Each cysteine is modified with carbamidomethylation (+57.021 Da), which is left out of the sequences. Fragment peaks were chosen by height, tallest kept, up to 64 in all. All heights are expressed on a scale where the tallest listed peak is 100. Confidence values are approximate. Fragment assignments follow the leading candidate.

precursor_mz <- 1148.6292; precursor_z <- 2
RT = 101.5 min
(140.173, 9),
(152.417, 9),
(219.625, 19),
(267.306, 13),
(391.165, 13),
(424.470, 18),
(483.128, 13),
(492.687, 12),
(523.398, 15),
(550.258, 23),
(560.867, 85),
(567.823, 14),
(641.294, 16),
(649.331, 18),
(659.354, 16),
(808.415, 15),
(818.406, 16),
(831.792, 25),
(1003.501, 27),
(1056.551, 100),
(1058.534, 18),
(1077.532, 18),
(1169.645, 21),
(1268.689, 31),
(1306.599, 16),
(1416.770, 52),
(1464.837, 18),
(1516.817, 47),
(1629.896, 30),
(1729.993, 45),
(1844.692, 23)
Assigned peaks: 1056.551 is y9, 1516.817 is y13, 1268.689 is y11, 1629.896 is y14, 550.258 is b6-NH3, 1169.645 is y10, 649.331 is b7-NH3
Top candidate: ANNPGIVLTFVLPTEQFHLGK isolated at M+1
Conf.: good
PTMs: none; Elemental formula: C107H167N27O29; Share of listed intensity explained: 34%; Backbone bonds with an ion: 5 of 20; Source protein: Probable ATP-dependent RNA helicase DDX56 (DDX56, Q9NY93); Protein positions: 379-399; Species: Homo sapiens; Observed mass: 2295.244 Da (M+1 peak); Order not shown by the fragments: A1-V7, T9-F10, P13-K21

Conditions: Sample origin: Homo sapiens. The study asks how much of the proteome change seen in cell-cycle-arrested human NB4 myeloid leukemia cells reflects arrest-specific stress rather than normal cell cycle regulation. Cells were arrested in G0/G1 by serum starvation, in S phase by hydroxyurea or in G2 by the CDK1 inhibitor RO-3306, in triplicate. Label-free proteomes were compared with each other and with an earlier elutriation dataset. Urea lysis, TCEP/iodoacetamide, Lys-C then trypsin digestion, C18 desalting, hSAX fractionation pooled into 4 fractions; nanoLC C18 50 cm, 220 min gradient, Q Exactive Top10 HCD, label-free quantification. The peptides result from digestion with trypsin. Peptide fragmentation: HCD.